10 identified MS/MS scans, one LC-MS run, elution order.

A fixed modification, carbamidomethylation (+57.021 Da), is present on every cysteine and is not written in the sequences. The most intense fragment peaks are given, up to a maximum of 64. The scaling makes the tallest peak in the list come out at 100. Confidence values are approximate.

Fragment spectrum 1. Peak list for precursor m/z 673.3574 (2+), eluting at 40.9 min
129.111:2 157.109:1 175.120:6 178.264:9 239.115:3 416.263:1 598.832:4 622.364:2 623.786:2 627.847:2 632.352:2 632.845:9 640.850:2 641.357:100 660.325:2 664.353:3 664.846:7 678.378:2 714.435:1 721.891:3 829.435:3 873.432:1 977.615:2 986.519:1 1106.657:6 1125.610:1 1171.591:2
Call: RAM[Oxidation]QELQLGQR (high, 90%)
Elemental formula: C54H96N20O18S; Calculated mass: 1344.6932 Da; Mass error: +5.2 ppm; Matched intensity: 69%; Bond coverage: 4 of 10; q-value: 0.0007; Taxon: Rhizobium etli
Ion assignments: y1 at 175.120 | y6 at 714.435 | b7 at 873.432 | b8 at 986.519 | b10 at 1171.591 | y1-H2O at 157.109 | y10-CH4SO at 1125.610 | prec-CH4SO²⁺ at 641.357 | prec-H2O²⁺ at 664.353 | prec-NH3²⁺ at 664.846

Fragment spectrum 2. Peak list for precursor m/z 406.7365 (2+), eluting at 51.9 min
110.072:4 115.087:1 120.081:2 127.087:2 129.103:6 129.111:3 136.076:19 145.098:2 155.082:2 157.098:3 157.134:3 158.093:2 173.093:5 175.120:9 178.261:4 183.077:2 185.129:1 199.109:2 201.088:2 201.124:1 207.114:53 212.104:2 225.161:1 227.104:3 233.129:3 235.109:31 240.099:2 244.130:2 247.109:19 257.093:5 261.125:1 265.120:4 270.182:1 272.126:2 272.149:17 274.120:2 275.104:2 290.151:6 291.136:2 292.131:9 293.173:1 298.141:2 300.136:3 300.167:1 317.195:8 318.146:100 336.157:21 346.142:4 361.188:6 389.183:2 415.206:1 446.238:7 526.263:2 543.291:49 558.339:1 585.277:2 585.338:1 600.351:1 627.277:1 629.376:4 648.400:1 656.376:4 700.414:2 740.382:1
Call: GVIPEAAR (very high, 98%)
Elemental formula: C35H61N11O11; Calculated mass: 811.4552 Da; Mass error: +4.0 ppm; Matched intensity: 24%; Bond coverage: 5 of 7; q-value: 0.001; Taxon: Rhizobium etli
Ion assignments: y1 at 175.120 | y3 at 317.195 | y4 at 446.238 | y5 at 543.291 | y5²⁺ at 272.149 | y6 at 656.376 | b2 at 157.098 | b3 at 270.182 | y1-NH3 at 158.093 | y3-NH3 at 300.167 | y5-NH3 at 526.263 | a2 at 129.103 | int EAA at 272.126 | int PEA at 298.141

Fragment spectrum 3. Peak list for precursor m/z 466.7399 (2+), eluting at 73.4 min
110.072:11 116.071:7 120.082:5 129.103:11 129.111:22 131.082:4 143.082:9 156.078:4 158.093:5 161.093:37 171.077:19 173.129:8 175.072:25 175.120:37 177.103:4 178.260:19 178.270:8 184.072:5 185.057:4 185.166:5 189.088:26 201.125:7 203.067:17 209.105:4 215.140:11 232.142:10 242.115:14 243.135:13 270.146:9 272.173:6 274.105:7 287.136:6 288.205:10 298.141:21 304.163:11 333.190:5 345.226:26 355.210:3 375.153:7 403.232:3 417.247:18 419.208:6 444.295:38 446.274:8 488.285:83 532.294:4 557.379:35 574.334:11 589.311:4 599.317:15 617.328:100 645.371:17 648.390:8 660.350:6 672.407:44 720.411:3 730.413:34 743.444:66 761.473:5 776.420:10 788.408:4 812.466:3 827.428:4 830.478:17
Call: DSLEALER (very high, 99%)
Elemental formula: C38H65N11O16; Calculated mass: 931.4611 Da; Mass error: +4.5 ppm; Matched intensity: 37%; Bond coverage: 6 of 7; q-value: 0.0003; Taxon: Rhizobium etli
Ion assignments: y1 at 175.120 | y2 at 304.163 | y3 at 417.247 | y4 at 488.285 | y5 at 617.328 | y6 at 730.413 | b2 at 203.067 | y1-NH3 at 158.093 | y2-NH3 at 287.136 | y5-H2O at 599.317 | b2-H2O at 185.057 | b3-H2O at 298.141 | a2 at 175.072
Apparently also in the isolation window: TSADLVLGR, 2+, precursor 466.27. Ions: b2 at 189.088 | y2 at 232.142 | y3 at 345.226 | b4 at 375.153 | y4 at 444.295 | y5 at 557.379 | y6 at 672.407 | y7 at 743.444 | y8 at 830.478

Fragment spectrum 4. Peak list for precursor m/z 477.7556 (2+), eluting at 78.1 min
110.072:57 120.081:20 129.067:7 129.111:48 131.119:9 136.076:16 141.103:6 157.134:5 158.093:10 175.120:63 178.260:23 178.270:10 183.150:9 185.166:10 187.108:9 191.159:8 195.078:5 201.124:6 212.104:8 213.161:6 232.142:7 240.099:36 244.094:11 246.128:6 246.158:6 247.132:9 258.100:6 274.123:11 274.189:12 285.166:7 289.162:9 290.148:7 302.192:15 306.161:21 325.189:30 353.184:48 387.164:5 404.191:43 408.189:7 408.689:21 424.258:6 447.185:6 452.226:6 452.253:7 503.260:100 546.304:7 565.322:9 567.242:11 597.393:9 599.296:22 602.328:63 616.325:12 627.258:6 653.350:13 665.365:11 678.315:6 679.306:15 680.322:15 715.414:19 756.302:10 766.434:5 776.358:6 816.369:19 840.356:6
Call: [Gln->pyro-Glu]-QQIVVNDR (very high, 99%)
Elemental formula: C40H67N13O14; Calculated mass: 953.4930 Da; Mass error: +3.8 ppm; Matched intensity: 45%; Bond coverage: 6 of 7; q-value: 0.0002; Taxon: Rhizobium etli
Ion assignments: y1 at 175.120 | y2 at 290.148 | y3 at 404.191 | y4 at 503.260 | y5 at 602.328 | y6 at 715.414 | b2 at 240.099 | b3 at 353.184 | b4 at 452.253 | b6 at 665.365 | y1-NH3 at 158.093 | y3-NH3 at 387.164 | a2 at 212.104 | a3 at 325.189 | a4 at 424.258 | int IV-CO at 185.166 | int IV at 213.161

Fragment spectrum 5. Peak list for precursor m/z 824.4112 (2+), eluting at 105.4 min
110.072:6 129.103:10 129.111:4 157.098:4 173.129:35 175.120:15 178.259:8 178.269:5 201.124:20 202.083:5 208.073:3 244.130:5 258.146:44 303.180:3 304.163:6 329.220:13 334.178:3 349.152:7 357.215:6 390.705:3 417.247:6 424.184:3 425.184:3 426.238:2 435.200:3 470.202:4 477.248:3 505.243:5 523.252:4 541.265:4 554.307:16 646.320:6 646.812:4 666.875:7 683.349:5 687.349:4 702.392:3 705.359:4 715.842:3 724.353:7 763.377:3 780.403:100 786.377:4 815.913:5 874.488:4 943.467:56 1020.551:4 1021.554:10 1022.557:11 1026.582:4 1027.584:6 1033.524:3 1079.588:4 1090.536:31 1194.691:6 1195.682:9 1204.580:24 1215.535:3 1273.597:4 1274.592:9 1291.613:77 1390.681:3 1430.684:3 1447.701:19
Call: SIGVSNFYPEHLER (very high, 99%)
Elemental formula: C74H110N20O23; Calculated mass: 1646.8053 Da; Mass error: +1.6 ppm; Matched intensity: 80%; Bond coverage: 12 of 13; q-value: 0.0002; Taxon: Rhizobium etli
Ion assignments: y1 at 175.120 | y2 at 304.163 | y3 at 417.247 | y4 at 554.307 | y5 at 683.349 | y6 at 780.403 | y7 at 943.467 | y8 at 1090.536 | y9 at 1204.580 | y10 at 1291.613 | y11 at 1390.681 | y12 at 1447.701 | y12²⁺ at 724.353 | b2 at 201.124 | b3 at 258.146 | b4 at 357.215 | b7 at 705.359 | y6-NH3 at 763.377 | y10-H2O at 1273.597 | y10-NH3 at 1274.592 | y12-NH3 at 1430.684 | y12-NH3²⁺ at 715.842 | b5-H2O at 426.238 | b6-NH3 at 541.265 | b7-H2O at 687.349 | a2 at 173.129 | a4 at 329.220 | int GV-CO at 129.103 | int GV at 157.098 | int SN at 202.083 | int GVS at 244.130 | int SNF at 349.152 | int NFY at 425.184 | int PEHL at 477.248 | H immonium at 110.072

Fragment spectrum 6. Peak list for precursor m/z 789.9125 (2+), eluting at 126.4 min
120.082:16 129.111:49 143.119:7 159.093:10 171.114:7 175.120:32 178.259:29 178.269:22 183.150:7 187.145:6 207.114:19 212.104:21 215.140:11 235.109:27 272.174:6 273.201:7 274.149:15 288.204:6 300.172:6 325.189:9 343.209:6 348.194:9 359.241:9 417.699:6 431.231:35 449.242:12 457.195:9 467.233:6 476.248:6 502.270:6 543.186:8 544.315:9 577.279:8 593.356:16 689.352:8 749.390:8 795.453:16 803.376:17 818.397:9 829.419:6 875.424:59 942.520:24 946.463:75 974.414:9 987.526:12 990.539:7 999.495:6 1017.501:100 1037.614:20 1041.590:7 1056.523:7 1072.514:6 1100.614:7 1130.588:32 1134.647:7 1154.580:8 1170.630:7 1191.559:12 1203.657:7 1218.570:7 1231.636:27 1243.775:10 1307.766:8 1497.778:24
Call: SFLTIAAGENSEAIR (very high, 99%)
Elemental formula: C68H111N19O24; Calculated mass: 1577.8049 Da; Mass error: +3.5 ppm; Matched intensity: 50%; Bond coverage: 10 of 14; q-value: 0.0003; Taxon: Rhizobium etli
Ion assignments: y1 at 175.120 | y2 at 288.204 | y3 at 359.241 | y7 at 818.397 | y8 at 875.424 | y9 at 946.463 | y10 at 1017.501 | y11 at 1130.588 | y12 at 1231.636 | b2 at 235.109 | b3 at 348.194 | b4 at 449.242 | y10-H2O at 999.495 | b4-H2O at 431.231 | b5-H2O at 544.315 | a2 at 207.114 | int LT-CO at 187.145 | int LT at 215.140 | F immonium at 120.082

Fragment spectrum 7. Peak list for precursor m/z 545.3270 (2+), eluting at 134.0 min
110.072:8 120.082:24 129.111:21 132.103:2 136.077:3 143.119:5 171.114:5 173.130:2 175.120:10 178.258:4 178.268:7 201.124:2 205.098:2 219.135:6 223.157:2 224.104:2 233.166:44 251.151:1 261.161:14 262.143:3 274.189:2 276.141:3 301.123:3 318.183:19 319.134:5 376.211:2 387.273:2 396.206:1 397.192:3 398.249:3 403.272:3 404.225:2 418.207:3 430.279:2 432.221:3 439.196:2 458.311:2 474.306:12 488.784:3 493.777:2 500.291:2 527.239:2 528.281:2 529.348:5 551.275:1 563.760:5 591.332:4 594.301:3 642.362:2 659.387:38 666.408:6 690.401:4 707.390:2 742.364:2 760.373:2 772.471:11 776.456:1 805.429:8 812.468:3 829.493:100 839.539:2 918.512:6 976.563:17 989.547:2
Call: LFGLNASIVR (very high, 99%)
Elemental formula: C50H84N14O13; Calculated mass: 1088.6342 Da; Mass error: +4.8 ppm; Matched intensity: 67%; Bond coverage: 8 of 9; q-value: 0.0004; Taxon: Rhizobium etli
Ion assignments: y1 at 175.120 | y2 at 274.189 | y3 at 387.273 | y4 at 474.306 | y6 at 659.387 | y7 at 772.471 | y8 at 829.493 | y9 at 976.563 | y9²⁺ at 488.784 | b2 at 261.161 | b3 at 318.183 | y6-NH3 at 642.362 | y8-NH3 at 812.468 | b5-NH3 at 528.281 | a2 at 233.166 | int GL-CO at 143.119 | int GL at 171.114 | int SI-CO at 173.130 | int SI at 201.124 | int FG at 205.098 | F immonium at 120.082

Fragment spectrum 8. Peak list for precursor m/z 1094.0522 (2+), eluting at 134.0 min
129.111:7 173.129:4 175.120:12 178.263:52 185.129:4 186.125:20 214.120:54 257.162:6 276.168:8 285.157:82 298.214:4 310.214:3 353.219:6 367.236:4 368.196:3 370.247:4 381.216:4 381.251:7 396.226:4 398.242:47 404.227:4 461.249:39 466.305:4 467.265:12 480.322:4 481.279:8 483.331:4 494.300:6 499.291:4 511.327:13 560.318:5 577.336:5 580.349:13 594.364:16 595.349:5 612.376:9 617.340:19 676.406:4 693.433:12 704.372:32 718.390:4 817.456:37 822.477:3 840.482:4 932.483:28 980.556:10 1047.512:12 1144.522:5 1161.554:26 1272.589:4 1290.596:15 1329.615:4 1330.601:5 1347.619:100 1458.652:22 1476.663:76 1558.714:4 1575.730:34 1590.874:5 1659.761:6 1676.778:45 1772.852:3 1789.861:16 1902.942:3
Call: NVALLTVEGENDDISGVGQTR (very high, 99%)
Elemental formula: C90H151N27O36; Calculated mass: 2186.0815 Da; Mass error: +3.8 ppm; Matched intensity: 84%; Bond coverage: 19 of 20; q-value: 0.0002; Taxon: Rhizobium etli
Ion assignments: y1 at 175.120 | y2 at 276.168 | y3 at 404.227 | y4 at 461.249 | y5 at 560.318 | y6 at 617.340 | y7 at 704.372 | y8 at 817.456 | y9 at 932.483 | y10 at 1047.512 | y11 at 1161.554 | y12 at 1290.596 | y13 at 1347.619 | y14 at 1476.663 | y15 at 1575.730 | y16 at 1676.778 | y17 at 1789.861 | y18 at 1902.942 | b2 at 214.120 | b3 at 285.157 | b4 at 398.242 | b5 at 511.327 | b6 at 612.376 | b8 at 840.482 | y11-NH3 at 1144.522 | y12-H2O at 1272.589 | y13-H2O at 1329.615 | y13-NH3 at 1330.601 | y14-H2O at 1458.652 | y15-NH3 at 1558.714 | y16-NH3 at 1659.761 | y17-NH3 at 1772.852 | b4-NH3 at 381.216 | b5-NH3 at 494.300 | b6-H2O at 594.364 | b6-NH3 at 595.349 | b7-H2O at 693.433 | b8-H2O at 822.477 | a2 at 186.125 | a3 at 257.162 | a4 at 370.247 | a5 at 483.331 | int AL at 185.129 | int ALL at 298.214

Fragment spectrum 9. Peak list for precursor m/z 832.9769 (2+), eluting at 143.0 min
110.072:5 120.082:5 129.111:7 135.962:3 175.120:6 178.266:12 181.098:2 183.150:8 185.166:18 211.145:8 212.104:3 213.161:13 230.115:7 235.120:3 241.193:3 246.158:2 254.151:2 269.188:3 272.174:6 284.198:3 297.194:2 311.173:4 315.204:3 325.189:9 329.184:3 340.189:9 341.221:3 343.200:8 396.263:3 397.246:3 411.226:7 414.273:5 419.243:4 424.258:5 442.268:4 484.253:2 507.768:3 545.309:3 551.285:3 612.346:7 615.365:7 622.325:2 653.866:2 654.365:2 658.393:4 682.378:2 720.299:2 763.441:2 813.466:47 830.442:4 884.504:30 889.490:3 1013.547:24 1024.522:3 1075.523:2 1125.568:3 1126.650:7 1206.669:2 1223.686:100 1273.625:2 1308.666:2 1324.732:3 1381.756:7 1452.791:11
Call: LVAGTPLEAPTPVFPR (very high, 99%)
Elemental formula: C78H125N19O21; Calculated mass: 1663.9297 Da; Mass error: +5.7 ppm; Matched intensity: 75%; Bond coverage: 11 of 15; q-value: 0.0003; Taxon: Rhizobium etli
Ion assignments: y1 at 175.120 | y2 at 272.174 | y3 at 419.243 | y5 at 615.365 | y7 at 813.466 | y8 at 884.504 | y9 at 1013.547 | y11 at 1223.686 | y11²⁺ at 612.346 | y12 at 1324.732 | y13 at 1381.756 | y14 at 1452.791 | b2 at 213.161 | b3 at 284.198 | b4 at 341.221 | b5 at 442.268 | y11-NH3 at 1206.669 | y12-H2O²⁺ at 653.866 | y13-H2O²⁺ at 682.378 | b5-H2O at 424.258 | b8-H2O at 763.441 | a2 at 185.166 | a5 at 414.273 | int PL-CO at 183.150 | int PL at 211.145 | int AGT-H2O at 212.104 | int AGT at 230.115 | int VAGT at 329.184 | int PLE at 340.189 | int PLEA at 411.226 | F immonium at 120.082 | y12-H2O²⁺ 13C at 654.365

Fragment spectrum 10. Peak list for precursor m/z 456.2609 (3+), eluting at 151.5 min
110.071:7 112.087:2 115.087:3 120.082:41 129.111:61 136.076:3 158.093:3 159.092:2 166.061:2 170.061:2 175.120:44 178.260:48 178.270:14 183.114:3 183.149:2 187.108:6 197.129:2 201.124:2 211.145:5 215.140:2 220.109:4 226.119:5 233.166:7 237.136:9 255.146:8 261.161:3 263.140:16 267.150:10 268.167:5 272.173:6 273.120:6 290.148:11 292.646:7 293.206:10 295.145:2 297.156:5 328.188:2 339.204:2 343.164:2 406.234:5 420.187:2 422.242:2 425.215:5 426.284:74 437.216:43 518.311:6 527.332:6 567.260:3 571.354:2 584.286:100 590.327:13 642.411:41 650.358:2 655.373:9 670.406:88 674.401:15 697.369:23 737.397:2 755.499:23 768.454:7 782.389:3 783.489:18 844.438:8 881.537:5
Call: RLVGPFIFFDR (very high, 99%)
Elemental formula: C67H99N17O14; Calculated mass: 1365.7557 Da; Mass error: +3.7 ppm; Matched intensity: 64%; Bond coverage: 7 of 10; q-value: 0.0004; Taxon: Rhizobium etli
Ion assignments: y1 at 175.120 | y2 at 290.148 | y3 at 437.216 | y4 at 584.286 | y4²⁺ at 292.646 | y5 at 697.369 | y6 at 844.438 | b4 at 426.284 | b6 at 670.406 | b7 at 783.489 | y1-NH3 at 158.093 | y2-NH3 at 273.120 | y3-NH3 at 420.187 | y4-NH3 at 567.260 | a6 at 642.411 | a7 at 755.499 | int FI-CO at 233.166 | int FI at 261.161 | int FF-CO at 267.150 | int FF at 295.145 | R-NH3 immonium at 112.087 | F immonium at 120.082

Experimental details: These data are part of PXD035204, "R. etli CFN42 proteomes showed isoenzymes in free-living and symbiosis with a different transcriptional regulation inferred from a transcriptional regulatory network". Sample source (organism): Rhizobium etli CFN 42. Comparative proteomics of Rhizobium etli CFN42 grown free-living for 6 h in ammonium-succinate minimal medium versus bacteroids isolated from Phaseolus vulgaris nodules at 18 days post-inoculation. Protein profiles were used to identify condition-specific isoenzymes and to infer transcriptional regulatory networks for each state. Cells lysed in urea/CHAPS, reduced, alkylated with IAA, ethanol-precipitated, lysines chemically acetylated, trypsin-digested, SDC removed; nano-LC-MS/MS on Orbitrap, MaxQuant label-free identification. The sample: strain: CFN42; material: bacteroids from root nodules; setting: symbiosis with Phaseolus vulgaris; time: 18 days post-inoculation. Protease used: trypsin. Peptides were fragmented with HCD and the spectra were recorded on LTQ.